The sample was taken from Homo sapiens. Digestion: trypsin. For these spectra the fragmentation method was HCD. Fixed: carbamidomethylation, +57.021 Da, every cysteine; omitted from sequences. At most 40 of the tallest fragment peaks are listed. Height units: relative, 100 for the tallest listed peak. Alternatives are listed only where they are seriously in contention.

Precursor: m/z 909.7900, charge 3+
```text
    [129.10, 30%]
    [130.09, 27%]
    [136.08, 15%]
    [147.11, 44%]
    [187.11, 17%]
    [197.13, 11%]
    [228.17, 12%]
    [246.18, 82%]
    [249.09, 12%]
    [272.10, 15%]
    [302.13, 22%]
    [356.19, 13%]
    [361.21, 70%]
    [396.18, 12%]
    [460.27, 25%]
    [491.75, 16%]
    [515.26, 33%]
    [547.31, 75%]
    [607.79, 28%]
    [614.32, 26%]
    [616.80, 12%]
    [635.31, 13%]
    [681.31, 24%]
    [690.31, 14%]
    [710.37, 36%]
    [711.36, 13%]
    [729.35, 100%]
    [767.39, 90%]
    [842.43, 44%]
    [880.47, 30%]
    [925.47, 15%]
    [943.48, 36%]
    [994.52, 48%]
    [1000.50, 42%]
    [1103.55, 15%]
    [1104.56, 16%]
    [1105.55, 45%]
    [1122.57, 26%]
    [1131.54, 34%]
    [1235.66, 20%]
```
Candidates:
1) RTGAEVDITGMTM[+15.9949]LLQNLGYSVDVK, probability 99%
Modified residues: oxidation on M13
Elemental formula: C116H195N31O40S2
Bonds covered: 20 of 24
Protein match: Caspase-1 (CASP1, P29466)
Location: 179-203
Species: Homo sapiens
Precursor neutral mass: 2726.348 Da
Peaks accounted for: {"129.10": "y1-H2O", "130.09": "y1-NH3", "136.08": "imm(Y)", "147.11": "y1", "187.11": "int(SV)", "228.17": "y2-H2O", "246.18": "y2", "249.09": "int(TM[+15.9949])", "302.13": "int(SVD)", "356.19": "int(LQN)", "361.21": "y3", "460.27": "y4", "491.75": "b10-H2O 2+", "515.26": "b5", "547.31": "y5", "607.79": "b12-H2O 2+", "614.32": "b6", "616.80": "b12 2+", "681.31": "b13-H2O 2+", "690.31": "b13 2+", "710.37": "y6", "729.35": "b7", "767.39": "y7", "842.43": "b8", "880.47": "y8", "925.47": "b9-H2O", "943.48": "b9", "994.52": "y9", "1000.50": "b10", "1103.55": "a11", "1104.56": "y10-H2O", "1105.55": "y10-NH3", "1122.57": "y10", "1131.54": "b11", "1235.66": "y11"}